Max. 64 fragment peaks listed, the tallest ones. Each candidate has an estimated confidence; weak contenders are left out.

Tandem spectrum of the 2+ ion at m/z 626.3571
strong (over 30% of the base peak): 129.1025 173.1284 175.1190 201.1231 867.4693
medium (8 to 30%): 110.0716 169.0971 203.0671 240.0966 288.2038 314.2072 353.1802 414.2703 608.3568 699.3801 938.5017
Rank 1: VTLTLHSDPIR
Reliability: 0.99
Mods: none; Calculated monoisotopic mass: 1250.6983 Da; Precursor mass error: +1.1 ppm; Explained intensity: 56%; Cleavages seen: 4 of 10; Neutral mass: 1250.700 Da; Stretches of unproven order: V1-T2, T4-P9
Explained peaks: 175.1190 = y1; 288.2038 = y2; 938.5017 = y8; 201.1231 = b2; 314.2072 = b3; 173.1284 = a2; 203.0671 = int(SD); 110.0716 = immonium H

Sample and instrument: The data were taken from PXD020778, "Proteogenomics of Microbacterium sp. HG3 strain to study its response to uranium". The sample material stems from Microbacterium sp. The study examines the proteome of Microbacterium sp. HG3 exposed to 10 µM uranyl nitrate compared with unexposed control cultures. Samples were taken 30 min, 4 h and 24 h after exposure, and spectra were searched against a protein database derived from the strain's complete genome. Sample conditions: strain: HG3. Enzyme used for proteolysis: trypsin. The peptides were measured on Q Exactive HF.